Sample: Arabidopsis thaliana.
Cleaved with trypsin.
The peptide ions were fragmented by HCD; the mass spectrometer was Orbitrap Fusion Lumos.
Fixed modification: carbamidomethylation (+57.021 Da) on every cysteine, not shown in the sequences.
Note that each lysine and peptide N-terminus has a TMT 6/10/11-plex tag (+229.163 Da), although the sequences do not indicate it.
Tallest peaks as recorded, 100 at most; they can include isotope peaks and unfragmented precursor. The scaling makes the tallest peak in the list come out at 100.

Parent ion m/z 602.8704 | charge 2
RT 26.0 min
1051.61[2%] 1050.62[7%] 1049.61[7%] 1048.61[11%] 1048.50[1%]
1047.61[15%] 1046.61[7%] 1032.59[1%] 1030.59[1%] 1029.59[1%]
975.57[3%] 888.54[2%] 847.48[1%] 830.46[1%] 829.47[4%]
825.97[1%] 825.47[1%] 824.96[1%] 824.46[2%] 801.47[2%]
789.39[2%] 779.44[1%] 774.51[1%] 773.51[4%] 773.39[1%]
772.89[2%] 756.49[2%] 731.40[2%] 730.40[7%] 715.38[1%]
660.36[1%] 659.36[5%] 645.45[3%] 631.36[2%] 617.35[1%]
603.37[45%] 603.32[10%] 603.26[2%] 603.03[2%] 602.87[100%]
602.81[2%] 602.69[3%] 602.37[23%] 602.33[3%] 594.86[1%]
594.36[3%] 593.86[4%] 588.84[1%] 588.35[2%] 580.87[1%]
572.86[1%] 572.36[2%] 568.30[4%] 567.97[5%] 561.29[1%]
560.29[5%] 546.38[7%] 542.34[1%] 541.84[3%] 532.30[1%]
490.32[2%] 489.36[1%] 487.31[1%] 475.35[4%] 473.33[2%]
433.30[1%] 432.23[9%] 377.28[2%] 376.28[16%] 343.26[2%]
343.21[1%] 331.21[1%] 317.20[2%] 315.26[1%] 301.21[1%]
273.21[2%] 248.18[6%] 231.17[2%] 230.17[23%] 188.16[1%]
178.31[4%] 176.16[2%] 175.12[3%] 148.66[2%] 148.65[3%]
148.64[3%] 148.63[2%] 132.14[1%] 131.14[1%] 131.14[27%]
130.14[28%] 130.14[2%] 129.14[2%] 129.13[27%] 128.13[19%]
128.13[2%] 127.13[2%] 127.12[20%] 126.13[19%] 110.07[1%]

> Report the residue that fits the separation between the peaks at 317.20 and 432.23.
The interval measures 115.03 and matches aspartate (D), residue mass 115.03.

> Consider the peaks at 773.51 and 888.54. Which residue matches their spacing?
The observed gap, 115.03, agrees with the residue mass of aspartate (D), 115.03.

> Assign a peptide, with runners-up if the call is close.
- SDQVAVK, probability 0.99

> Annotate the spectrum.
602.87 [p++] | 130.14 [reporter] | 131.14 [reporter] | 129.13 [reporter] | 230.17 [intact tag] | 127.12 [reporter] | 126.13 [reporter] | 128.13 [reporter] | 376.28 [y1] | 432.23 [b2] | 546.38 [y3] | 730.40 [b5] | 560.29 [b3] | 659.36 [b4] | 475.35 [y2] | 593.86 [p-H2O++] | 829.47 [b6] | 773.51 [y5] | 594.36 [p-H2O++ 13C] | 645.45 [y4] | 130.14 [reporter] | 317.20 [b1] | 128.13 [reporter] | 129.14 [reporter] | 631.36 [a4] | 127.13 [reporter] | 231.17 [intact tag 13C] | 888.54 [y6] | 801.47 [a6] | 756.49 [y5-NH3] | 377.28 [y1 13C] | 731.40 [b5 13C] | 774.51 [y5 13C] | 131.14 [reporter] | 561.29 [b3 13C] | 830.46 [b6 13C] | 132.14 [reporter 13C] | 660.36 [b4 13C] | 532.30 [a3]

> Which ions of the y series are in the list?
y1, y2, y3, y4, y5 and y6.

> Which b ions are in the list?
b1, b2, b3, b4, b5 and b6.